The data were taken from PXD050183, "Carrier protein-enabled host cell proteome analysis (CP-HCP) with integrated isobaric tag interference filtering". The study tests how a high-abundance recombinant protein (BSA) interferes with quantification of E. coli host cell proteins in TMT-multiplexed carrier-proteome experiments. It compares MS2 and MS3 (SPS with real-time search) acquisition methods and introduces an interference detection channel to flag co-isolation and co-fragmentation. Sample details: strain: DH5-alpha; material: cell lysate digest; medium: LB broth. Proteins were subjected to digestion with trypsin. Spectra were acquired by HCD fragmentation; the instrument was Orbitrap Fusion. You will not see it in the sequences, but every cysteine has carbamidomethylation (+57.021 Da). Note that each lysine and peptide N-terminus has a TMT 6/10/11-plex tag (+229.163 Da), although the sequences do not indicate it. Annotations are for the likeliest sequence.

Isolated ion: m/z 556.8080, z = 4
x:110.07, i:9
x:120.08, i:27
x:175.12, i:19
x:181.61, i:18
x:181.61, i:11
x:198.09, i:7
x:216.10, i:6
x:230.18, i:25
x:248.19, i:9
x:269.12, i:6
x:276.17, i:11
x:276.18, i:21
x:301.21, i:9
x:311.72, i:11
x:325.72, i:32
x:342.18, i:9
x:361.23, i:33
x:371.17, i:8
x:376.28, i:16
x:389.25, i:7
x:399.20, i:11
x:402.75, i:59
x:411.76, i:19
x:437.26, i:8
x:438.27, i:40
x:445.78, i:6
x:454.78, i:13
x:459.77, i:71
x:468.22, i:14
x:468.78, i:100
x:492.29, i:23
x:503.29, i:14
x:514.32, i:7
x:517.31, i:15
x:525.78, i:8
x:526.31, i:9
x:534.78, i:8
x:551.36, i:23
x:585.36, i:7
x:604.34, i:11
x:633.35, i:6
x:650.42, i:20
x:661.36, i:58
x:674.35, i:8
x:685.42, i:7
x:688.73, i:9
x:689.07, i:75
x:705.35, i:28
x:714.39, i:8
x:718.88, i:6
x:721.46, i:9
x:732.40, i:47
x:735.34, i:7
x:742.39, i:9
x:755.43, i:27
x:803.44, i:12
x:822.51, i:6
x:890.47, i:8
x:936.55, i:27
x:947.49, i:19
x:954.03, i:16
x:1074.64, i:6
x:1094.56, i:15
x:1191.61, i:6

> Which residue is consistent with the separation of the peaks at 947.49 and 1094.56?
For a gap of 147.07, the match is phenylalanine (F), with residue mass 147.07.

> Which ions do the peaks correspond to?
468.78: b7++
459.77: b7-H2O++
402.75: b6-H2O++
661.36: y6
732.40: y7
438.27: b2
361.23: b5++
325.72: b4++
936.55: b7
120.08: imm(F)
551.36: b3
276.18: b3++
650.42: b4
411.76: b6++
947.49: y10
175.12: y1
1094.56: y11
517.31: b8++
503.29: y4
803.44: y8
604.34: y5
399.20: PPFG internal
276.17: y2
110.07: imm(H)
721.46: b5
301.21: b1
342.18: PPF internal
714.39: y7-H2O
890.47: y9
389.25: y3
198.09: TN-H2O internal
822.51: b6
216.10: TN internal
1191.61: y12

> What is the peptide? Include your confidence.
AHIVATNPPFGSAAGTNITR [99%]